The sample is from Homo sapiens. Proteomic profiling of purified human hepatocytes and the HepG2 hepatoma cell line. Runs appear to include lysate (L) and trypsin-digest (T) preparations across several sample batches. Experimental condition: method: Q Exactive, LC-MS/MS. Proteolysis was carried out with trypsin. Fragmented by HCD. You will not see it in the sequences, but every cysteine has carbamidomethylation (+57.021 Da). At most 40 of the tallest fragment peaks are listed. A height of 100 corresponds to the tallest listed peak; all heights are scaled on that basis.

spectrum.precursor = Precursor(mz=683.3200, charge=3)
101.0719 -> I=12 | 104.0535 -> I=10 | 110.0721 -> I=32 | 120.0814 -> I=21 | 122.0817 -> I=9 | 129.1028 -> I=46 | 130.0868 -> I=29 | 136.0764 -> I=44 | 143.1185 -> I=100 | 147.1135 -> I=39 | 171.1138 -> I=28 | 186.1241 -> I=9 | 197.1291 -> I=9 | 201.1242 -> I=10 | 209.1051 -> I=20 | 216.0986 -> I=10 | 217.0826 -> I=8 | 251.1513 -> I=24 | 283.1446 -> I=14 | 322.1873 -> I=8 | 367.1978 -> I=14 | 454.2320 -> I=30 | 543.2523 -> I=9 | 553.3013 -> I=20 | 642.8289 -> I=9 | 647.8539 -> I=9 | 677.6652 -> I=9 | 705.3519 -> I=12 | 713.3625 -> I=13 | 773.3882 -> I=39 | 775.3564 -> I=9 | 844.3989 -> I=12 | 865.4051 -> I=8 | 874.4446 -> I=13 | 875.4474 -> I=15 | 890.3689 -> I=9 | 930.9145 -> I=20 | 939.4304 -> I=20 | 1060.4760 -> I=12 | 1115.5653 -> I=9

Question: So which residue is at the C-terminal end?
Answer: The residue is lysine (K).

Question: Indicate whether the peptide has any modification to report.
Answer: Negative.

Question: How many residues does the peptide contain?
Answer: The peptide is 19 residues long.

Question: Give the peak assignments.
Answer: 147.11 -> y1 +K, 367.20 -> y3 +GY, 454.23 -> y4 +S, 553.30 -> y5 +V, 773.39 -> y7 +GY, 939.43 -> y17++, 171.11 -> b2 +GI, 713.36 -> b7, 844.40 -> b8 +M, 1060.48 -> b10 +TD, 129.10 -> y1-H2O, 130.09 -> y1-NH3, 543.25 -> y10-H2O++, 930.91 -> y17-NH3++, 143.12 -> a2, 216.10 -> internal NT, 217.08 -> internal TD, 104.05 -> immonium M, 136.08 -> immonium Y

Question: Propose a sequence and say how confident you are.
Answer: GIAGREEMTDNTGYVSGYK, very high

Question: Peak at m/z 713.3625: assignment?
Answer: At m/z 713.3625 the ion is b7, which denotes the first 7 residues (GIAGREE), charge 1+.

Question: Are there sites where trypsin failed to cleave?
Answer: 1: after R5.